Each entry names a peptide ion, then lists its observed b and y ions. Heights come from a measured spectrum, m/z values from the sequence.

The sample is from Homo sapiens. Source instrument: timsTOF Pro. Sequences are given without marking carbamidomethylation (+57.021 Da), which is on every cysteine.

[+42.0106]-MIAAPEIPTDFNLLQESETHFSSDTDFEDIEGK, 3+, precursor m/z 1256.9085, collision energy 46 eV
287.142/85 [b2], 358.180/100 [b3], 429.217/84 [b4], 446.261/43 [y4], 655.312/55 [b6], 768.396/52 [b7], 837.399/40 [y7], 1257.597/95 [b22^2+], 1501.165/40 [y26^2+], 1622.228/18 [y28^2+]
1670.754/41 [y29^2+]

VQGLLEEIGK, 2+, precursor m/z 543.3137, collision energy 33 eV
317.218/100 [y3], 446.261/85 [y4], 801.472/23 [y7], 858.493/89 [y8], 986.552/24 [y9]

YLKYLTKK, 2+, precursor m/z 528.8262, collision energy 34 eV
376.255/18 [y3], 489.340/38 [y4], 652.403/80 [y5], 780.498/42 [y6], 893.582/17 [y7], 910.540/100 [b7]

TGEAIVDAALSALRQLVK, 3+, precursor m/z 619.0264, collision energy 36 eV
288.119/51 [b3], 359.156/50 [b4], 472.240/44 [b5], 585.372/66 [y11^2+], 643.425/96 [y5], 692.420/100 [y13^2+], 748.962/38 [y14^2+], 827.546/96 [y7], 914.578/66 [y8], 1284.763/50 [y12]

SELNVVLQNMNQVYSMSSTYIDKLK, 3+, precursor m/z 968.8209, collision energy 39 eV
330.166/65 [b3], 444.209/52 [b4], 543.277/45 [b5], 642.346/83 [b6], 718.361/59 [y12^2+], 755.430/77 [b7], 767.895/100 [y13^2+], 779.466/63 [y6], 954.466/37 [y16^2+], 967.546/58 [y8]
1011.487/83 [y17^2+], 1054.578/58 [y9], 1075.516/40 [y18^2+], 1132.058/87 [y19^2+], 1181.593/61 [y20^2+], 1242.615/15 [b11], 1272.650/31 [y11], 1288.148/45 [y22^2+]

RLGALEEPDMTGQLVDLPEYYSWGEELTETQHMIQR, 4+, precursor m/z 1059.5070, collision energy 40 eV
511.335/39 [b5], 556.774/45 [b10^2+], 607.298/6 [b11^2+], 640.378/20 [b6], 699.838/67 [b13^2+], 756.380/81 [b14^2+], 757.867/53 [y12^2+], 769.420/100 [b7], 805.914/52 [b15^2+], 863.427/43 [b16^2+]
919.969/48 [b17^2+], 981.500/42 [b9], 1033.017/72 [b19^2+], 1112.541/29 [b10], 1114.549/13 [b20^2+], 1199.044/37 [y19^2+], 1313.100/30 [y21^2+], 1398.668/30 [b13], 1419.176/36 [y23^2+]

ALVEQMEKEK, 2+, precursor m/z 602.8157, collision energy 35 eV
276.155/100 [y2], 404.250/76 [y3], 533.293/50 [y4], 664.333/45 [y5], 792.392/92 [y6], 921.435/49 [y7], 1020.503/50 [y8]

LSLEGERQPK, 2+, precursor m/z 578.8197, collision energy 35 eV
528.325/70 [y4], 714.389/100 [y6], 843.432/49 [y7], 913.474/48 [b8], 956.516/7 [y8], 1043.548/23 [y9]

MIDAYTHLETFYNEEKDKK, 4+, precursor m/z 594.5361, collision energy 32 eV
275.208/53 [y2], 360.159/56 [b3], 647.372/82 [y5], 776.415/63 [y6], 800.361/24 [b13^2+], 840.915/54 [y13^2+], 890.458/55 [y7], 945.450/7 [b8], 1053.521/48 [y8], 1066.003/100 [y17^2+]
1200.589/44 [y9]